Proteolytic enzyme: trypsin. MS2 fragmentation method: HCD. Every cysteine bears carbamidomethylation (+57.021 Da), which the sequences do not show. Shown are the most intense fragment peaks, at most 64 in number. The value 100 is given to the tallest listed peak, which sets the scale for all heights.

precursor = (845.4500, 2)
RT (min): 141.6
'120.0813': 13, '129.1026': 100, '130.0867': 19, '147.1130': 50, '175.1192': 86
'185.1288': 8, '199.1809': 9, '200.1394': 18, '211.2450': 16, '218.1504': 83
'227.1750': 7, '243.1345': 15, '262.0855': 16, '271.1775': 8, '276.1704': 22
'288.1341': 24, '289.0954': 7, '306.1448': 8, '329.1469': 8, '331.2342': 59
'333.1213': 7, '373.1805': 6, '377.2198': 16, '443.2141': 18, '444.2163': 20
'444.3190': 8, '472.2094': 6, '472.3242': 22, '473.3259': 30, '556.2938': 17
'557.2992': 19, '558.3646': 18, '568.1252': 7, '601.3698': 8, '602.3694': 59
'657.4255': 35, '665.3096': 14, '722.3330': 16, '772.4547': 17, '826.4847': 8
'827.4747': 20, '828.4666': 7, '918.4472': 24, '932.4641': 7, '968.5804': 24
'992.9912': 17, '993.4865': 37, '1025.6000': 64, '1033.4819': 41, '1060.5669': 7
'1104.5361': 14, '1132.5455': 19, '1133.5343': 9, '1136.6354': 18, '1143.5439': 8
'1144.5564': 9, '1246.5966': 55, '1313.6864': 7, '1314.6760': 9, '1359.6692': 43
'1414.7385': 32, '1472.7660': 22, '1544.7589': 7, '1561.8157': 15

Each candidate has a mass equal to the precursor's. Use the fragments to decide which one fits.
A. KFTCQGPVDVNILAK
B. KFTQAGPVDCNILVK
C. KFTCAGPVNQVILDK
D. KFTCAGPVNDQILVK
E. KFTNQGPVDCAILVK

Result: A, KFTCQGPVDVNILAK.

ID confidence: highly likely
Explained peaks: 120.0813: F immonium, 129.1026: y1-H2O+, 130.0867: y1-NH3+, 147.1130: y1+, 185.1288: int. LA, 199.1809: int. IL-CO, 200.1394: y2-H2O+, 218.1504: y2+, 227.1750: int. IL, 262.0855: int. TC, 276.1704: b2+, 289.0954: int. CQ, 329.1469: int. DVN, 331.2342: y3+, 377.2198: b3+, 444.3190: y4+, 558.3646: y5+, 657.4255: y6+, 665.3096: b5+, 722.3330: b6+, 772.4547: y7+, 918.4472: b8+, 968.5804: y9+, 1025.6000: y10+, 1033.4819: b9+, 1132.5455: b10+, 1136.6354: y11-NH3+, 1246.5966: b11+, 1313.6864: y12+, 1359.6692: b12+, 1414.7385: y13+, 1472.7660: b13+, 1544.7589: y14-NH3+, 1561.8157: y14+